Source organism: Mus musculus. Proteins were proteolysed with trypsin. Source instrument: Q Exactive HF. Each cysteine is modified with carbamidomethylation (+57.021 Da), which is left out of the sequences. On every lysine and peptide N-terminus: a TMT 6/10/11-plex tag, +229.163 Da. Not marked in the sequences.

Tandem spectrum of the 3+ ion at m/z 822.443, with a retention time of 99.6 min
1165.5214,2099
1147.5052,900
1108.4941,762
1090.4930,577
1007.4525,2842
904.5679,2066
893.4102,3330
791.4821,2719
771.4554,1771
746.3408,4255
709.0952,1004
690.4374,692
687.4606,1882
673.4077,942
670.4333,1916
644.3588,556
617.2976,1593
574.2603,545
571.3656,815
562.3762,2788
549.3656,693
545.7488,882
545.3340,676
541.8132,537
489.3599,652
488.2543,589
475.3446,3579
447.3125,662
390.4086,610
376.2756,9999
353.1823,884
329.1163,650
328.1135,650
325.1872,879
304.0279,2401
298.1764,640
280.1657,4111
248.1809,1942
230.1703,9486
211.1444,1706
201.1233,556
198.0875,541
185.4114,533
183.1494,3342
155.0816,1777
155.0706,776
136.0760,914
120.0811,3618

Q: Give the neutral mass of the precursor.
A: Evaluating 3 × (m/z − 1.00728) gives 2464.307 Da.

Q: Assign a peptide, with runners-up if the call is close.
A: EEEEFNTGPLSVLTQSVK [high]

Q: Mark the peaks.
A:
y1	376.2756
y2	475.3446
y3	562.3762
y4	690.4374
y5	791.4821
y6	904.5679
b2	488.2543
b3	617.2976
b4	746.3408
b5	893.4102
b6	1007.4525
b7	1108.4941
b8	1165.5214
y4-NH3	673.4077
b7-H2O	1090.4930
b8-H2O	1147.5052
GP internal	155.0816
PL-CO internal	183.1494
LS internal	201.1233
PL internal	211.1444
PLS-H2O internal	280.1657
PLS internal	298.1764
imm(F)	120.0811
intact tag	230.1703

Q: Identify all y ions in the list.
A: y1, y2, y3, y4, y5 and y6.